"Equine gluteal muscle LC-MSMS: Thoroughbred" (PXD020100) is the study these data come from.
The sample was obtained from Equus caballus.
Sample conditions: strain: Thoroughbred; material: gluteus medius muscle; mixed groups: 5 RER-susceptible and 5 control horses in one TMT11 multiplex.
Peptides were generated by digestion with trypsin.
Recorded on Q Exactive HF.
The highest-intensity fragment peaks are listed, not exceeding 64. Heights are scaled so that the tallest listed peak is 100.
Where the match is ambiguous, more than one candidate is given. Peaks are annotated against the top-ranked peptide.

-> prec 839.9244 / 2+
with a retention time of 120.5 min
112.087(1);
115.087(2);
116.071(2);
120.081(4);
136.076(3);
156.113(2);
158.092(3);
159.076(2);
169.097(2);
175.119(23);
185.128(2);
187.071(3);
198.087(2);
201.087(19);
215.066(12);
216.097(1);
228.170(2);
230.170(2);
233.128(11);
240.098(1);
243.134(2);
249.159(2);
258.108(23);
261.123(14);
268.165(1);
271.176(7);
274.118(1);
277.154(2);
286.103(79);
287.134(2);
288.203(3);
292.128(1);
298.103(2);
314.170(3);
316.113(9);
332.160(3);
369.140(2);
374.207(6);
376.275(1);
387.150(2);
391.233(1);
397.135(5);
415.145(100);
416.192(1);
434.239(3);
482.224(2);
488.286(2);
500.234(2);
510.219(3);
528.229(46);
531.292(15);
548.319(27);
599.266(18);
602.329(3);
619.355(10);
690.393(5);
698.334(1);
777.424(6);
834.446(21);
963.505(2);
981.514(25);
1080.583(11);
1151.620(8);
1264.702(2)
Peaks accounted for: [(112.087, "imm(R-NH3)"), (120.081, "imm(F)"), (136.076, "imm(Y)"), (158.092, "y(1)-NH3"), (159.076, "int. SA"), (169.097, "int. AP"), (175.119, "y(1)"), (185.128, "int. LA"), (187.071, "a(2)"), (198.087, "int. GSA-H2O"), (201.087, "int. AE"), (215.066, "b(2)"), (216.097, "int. GSA"), (233.128, "int. PY-CO"), (243.134, "int. EL"), (249.159, "int. YL-CO"), (258.108, "a(3)"), (261.123, "int. PY"), (271.176, "y(2)-NH3"), (274.118, "int. FGS-H2O"), (277.154, "int. YL"), (286.103, "b(3)"), (287.134, "int. GSAA"), (288.203, "y(2)"), (292.128, "int. FGS"), (298.103, "int. DAE-H2O"), (314.170, "int. AEL"), (316.113, "int. DAE"), (332.160, "int. APY"), (374.207, "int. PYL"), (387.150, "a(4)"), (397.135, "b(4)-H2O"), (415.145, "b(4)"), (434.239, "y(3)-NH3"), (500.234, "a(5)"), (510.219, "b(5)-H2O"), (528.229, "b(5)"), (531.292, "y(4)-NH3"), (548.319, "y(4)"), (599.266, "b(6)"), (602.329, "y(5)-NH3"), (619.355, "y(5)"), (690.393, "y(6)"), (698.334, "b(7)"), (777.424, "y(7)"), (834.446, "y(8)"), (963.505, "y(9)-H2O"), (981.514, "y(9)"), (1080.583, "y(10)"), (1151.620, "y(11)"), (1264.702, "y(12)")]
ID: [Acetyl]-GDAELAVFGSAAPYLR - very strong, 99%
Formula: C76H115N19O24 | Theoretical neutral mass: 1677.8362 Da | Matched intensity: 96% | Cleavages seen: 13 of 15 | Source protein: Myosin-7 (MYH7, Q8MJU9) | Position in protein: 2-17 | Organism: Equus caballus | Stretches of unproven order: G1-D2, P13-Y14